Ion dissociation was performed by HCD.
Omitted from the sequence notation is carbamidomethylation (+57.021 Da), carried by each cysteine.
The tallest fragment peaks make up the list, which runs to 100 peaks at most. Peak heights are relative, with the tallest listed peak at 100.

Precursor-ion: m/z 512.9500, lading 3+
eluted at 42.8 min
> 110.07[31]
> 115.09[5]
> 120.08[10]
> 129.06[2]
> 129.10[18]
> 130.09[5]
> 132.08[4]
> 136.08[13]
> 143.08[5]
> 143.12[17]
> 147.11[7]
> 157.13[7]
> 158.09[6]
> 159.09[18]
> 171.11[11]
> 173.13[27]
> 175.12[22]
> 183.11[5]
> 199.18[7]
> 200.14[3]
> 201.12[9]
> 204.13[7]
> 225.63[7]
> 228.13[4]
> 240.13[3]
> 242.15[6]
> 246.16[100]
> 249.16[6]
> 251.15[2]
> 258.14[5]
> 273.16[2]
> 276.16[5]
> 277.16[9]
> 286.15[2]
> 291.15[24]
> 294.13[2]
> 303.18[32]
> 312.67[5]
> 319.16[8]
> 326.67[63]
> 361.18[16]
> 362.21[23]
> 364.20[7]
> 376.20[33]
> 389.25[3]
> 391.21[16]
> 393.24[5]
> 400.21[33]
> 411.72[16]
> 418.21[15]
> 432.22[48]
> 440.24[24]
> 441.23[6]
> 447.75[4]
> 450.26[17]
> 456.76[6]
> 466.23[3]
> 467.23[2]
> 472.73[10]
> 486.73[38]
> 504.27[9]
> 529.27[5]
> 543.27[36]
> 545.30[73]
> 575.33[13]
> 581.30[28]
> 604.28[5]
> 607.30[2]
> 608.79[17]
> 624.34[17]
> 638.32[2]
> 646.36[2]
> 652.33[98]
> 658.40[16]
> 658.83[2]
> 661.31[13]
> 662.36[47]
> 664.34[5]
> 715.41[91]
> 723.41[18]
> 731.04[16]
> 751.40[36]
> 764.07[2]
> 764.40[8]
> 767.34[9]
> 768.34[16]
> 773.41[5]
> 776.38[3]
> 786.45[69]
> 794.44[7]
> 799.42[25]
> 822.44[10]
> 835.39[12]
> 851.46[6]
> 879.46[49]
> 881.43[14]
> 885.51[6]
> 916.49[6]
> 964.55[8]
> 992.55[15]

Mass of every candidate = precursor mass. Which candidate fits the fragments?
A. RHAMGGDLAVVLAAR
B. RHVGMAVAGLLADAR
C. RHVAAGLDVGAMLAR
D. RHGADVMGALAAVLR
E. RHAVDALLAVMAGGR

Answer B: RHVGMAVAGLLADAR. b and y ion matches: 3 for A, 23 for B, 4 for C, 1 for D and 1 for E.

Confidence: highly likely
Fragment matches:
Imm-H 110.07
internal-AV-CO 143.12
y1-NH3 158.09
internal-AV 171.11
y1 175.12
b4^2 225.63
internal-VAG 228.13
internal-AVA 242.15
y2 246.16
y5^2 273.16
b5^2 291.15
b6^2 326.67
y3 361.18
b7^2 376.20
b3 393.24
b8^2 411.72
y4 432.22
b9^2 440.24
b4 450.26
y5 545.30
b5 581.30
a6 624.34
b6 652.33
y7 715.41
a7 723.41
b7 751.40
y8 786.45
a8 794.44
b8 822.44
b9 879.46
y9 885.51
a10 964.55
b10 992.55